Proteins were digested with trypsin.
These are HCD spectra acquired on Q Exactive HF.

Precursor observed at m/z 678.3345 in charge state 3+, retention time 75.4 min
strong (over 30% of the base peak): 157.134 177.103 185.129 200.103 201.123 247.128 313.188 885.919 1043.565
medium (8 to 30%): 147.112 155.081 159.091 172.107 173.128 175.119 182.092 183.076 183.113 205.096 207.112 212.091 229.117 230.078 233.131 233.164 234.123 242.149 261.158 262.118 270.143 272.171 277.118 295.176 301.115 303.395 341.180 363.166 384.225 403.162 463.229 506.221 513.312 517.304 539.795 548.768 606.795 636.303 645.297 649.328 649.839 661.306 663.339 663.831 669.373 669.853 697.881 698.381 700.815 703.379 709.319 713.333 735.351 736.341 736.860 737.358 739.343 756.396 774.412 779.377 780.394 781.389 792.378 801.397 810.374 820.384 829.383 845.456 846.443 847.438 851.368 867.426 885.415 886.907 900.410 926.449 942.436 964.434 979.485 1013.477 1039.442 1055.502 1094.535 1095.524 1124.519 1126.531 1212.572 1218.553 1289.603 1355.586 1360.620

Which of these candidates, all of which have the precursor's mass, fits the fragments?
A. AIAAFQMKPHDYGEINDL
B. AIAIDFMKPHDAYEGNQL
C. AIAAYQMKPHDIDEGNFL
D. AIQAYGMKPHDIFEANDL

It is D, AIQAYGMKPHDIFEANDL. Matching the b and y ions to the spectrum gives 2 for A, 3 for B, 2 for C and 8 for D.

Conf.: confident
Fragment matches:
ion	m/z
y2 +DL	247.13
b2 +AI	185.13
b3 +Q	313.19
b4 +A	384.23
b7 +YGM	735.35
b11++	606.80
b12++ +I	663.34
b14++ +FE	801.40
y2-H2O	229.12
b3-H2O	295.18
b16-NH3++	885.42
b17-H2O++	942.44
a2	157.13
int. AND	301.12
int. QAY	363.17
int. PHDI	463.23
int. PHDIFE	739.34